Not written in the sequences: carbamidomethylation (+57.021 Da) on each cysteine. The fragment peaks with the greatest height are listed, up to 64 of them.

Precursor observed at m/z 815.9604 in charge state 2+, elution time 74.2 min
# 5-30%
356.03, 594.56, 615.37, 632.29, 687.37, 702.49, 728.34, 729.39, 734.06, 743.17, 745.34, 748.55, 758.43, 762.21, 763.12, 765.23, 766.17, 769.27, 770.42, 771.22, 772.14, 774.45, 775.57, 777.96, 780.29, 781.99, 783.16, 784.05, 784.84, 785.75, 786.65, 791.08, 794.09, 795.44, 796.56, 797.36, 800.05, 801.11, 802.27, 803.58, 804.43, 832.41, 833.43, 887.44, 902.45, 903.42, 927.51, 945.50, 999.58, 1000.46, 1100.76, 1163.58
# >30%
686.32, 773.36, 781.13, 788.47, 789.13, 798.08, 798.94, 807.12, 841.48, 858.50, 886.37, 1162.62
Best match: INAGIYLLSPSVLDR
Confidence: very strong, 99%
Modifications: none
Monoisotopic mass: 1629.9090 Da
Error: -1.7 ppm
Intensity explained: 44%
Bond coverage: 7 of 14
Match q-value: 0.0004
Ions assigned:
686.32 → y6
773.36 → y7
886.37 → y8
999.58 → y9
1162.62 → y10
702.49 → y13^2
356.03 → b4
632.29 → b6
745.34 → b7
858.50 → b8
945.50 → b9
615.37 → b6-NH3
728.34 → b7-NH3
841.48 → b8-NH3
927.51 → b9-H2O
807.12 → precursor-H2O^2
687.37 → y6 iso1
729.39 → b7-NH3 iso1
774.45 → y7 iso1
887.44 → y8 iso1
1000.46 → y9 iso1
1163.58 → y10 iso1

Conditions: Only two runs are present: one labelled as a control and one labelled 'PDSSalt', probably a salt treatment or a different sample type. The protein sample was treated with trypsin for digestion. Fragmentation technique: CID. The fragment scans are low resolution (about ±0.5 m/z).